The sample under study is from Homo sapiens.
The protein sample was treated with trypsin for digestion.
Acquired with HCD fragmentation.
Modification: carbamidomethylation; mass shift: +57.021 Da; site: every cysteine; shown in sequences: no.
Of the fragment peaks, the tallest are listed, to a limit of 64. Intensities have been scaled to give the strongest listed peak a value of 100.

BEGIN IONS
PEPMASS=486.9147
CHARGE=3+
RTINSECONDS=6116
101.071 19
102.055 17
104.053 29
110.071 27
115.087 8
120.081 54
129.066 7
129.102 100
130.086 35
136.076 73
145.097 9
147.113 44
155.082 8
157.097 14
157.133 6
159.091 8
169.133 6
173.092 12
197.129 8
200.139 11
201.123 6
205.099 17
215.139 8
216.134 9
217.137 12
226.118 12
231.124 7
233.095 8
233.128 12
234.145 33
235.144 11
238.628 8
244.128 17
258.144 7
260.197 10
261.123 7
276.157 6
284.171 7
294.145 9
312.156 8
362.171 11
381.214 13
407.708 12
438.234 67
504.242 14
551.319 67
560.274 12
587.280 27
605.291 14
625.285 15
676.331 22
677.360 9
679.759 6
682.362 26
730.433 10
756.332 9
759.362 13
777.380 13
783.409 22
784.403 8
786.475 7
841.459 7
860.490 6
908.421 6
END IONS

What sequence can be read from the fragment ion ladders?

Charge 3+ and m/z 486.9147 put the neutral mass of the precursor at 1457.722 Da.

y series from the C-terminal end, starting value H2O + H+ (19.018):
y1 147.113: +128.095 = K
y2 234.145: +87.032 = S
y3 381.214: +147.069 = F
y4 438.234: +57.020 = G
y5 551.319: +113.085 = L/I
y6 682.362: +131.043 = M
y7 783.409: +101.047 = T
From the end of the y ladder to the whole peptide (MH+): 675.32 = residues left unassigned

Reading from the N-terminal end, the b series starts at a proton (1.007):
b2 244.128: +243.121 = maybe D + K, or G + W, or R + S; order not shown
b4 504.242: +260.114 = maybe L/I + M(+15.99), or P + Y; order not shown
b5 605.291: +101.049 = T
b6 676.331: +71.040 = A
b7 777.380: +101.049 = T
b8 908.421: +131.041 = M

Combined: [gap 243.121][gap 260.114]TATMLGFSK. These steps give only the mass of each gap. Leu and Ile weigh the same, so both are written L.

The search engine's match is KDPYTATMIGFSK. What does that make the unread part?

243.121 Da is KD, whose residues add up to 243.122.
260.114 Da is PY, whose residues add up to 260.116.
The whole peptide comes to 1457.722 Da, against 1457.722 measured.

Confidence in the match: high, 99%
Peak labels: {"imm(M)": 104.053, "imm(F)": 120.081, "y1-H2O": 129.102, "y1-NH3": 130.086, "imm(Y)": 136.076, "internal TA-CO": 145.097, "y1": 147.113, "internal TA-H2O": 155.082, "internal TA": 173.092, "internal GF": 205.099, "a2": 216.134, "b2-H2O": 226.118, "internal TM": 233.095, "internal PY-CO": 233.128, "y2": 234.145, "b2": 244.128, "internal PY": 261.123, "b5-H2O++": 294.145, "internal PYT": 362.171, "y3": 381.214, "y4": 438.234, "b4": 504.242, "y5": 551.319, "b5-H2O": 587.280, "b5": 605.291, "b6": 676.331, "y6": 682.362, "b7-H2O": 759.362, "b7": 777.380, "y7": 783.409, "b8": 908.421}